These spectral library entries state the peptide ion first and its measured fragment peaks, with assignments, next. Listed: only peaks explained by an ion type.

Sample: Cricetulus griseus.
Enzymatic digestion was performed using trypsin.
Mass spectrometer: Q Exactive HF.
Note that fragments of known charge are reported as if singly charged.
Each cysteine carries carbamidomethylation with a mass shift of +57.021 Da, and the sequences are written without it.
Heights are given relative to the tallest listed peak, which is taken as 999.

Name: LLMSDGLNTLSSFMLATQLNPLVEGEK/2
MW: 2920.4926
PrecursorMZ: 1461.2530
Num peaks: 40
147.113 59 y1
183.149 48 PL-28 internal
199.180 56 a2
211.144 63 PL internal
216.098 44 NT internal
227.176 82 b2
260.088 31 SDG internal
286.139 32 DGL internal
310.212 51 PLV internal
325.186 55 LNP internal
333.176 190 y3
373.170 35 SDGL internal
424.256 53 NPLV internal
439.254 49 PLVE internal
444.210 135 y4-18
457.238 29 TQLN internal
462.219 369 y4
496.275 29 PLVEG internal
561.287 228 y5
599.285 57 b6-18
674.367 49 y6
712.370 43 b7-18
730.375 36 b7
753.413 51 y7-18
771.425 999 y7
868.439 44 y8-17
885.463 357 y8
927.447 42 b9-18
945.469 32 b9
998.548 220 y9
1109.573 109 y10-17
1126.611 82 y10
1227.656 301 y11
1298.689 324 y12
1411.791 114 y13
1542.816 144 y14
1689.869 124 y15
1776.904 122 y16
1778.874 29 b17-17
2078.076 58 y19
Conf.: confident

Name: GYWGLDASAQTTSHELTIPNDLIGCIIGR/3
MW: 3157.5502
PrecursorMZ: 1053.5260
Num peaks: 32
159.092 249 immonium W
175.119 26 y1
193.097 50 a2
212.103 27 PN internal
232.140 42 y2
244.108 41 WG internal
286.139 27 GLD internal
327.130 81 PND internal
345.225 25 y3
407.171 33 b3
440.213 56 IPND internal
455.190 26 TSHE internal
464.191 76 b4
472.220 33 WGLD internal
549.285 25 a5
577.273 35 b5
618.345 21 y5
675.362 221 y6
788.446 114 y7
901.533 167 y8
1016.560 62 y9
1130.598 54 y10
1210.622 57 y11-17
1227.651 999 y11
1291.644 29 y24^2+
1340.734 93 y12
1441.783 118 y13
1554.865 67 y14
1683.907 41 y15
1820.964 36 y16
1931.915 24 b18
2467.275 37 y23
Conf.: confident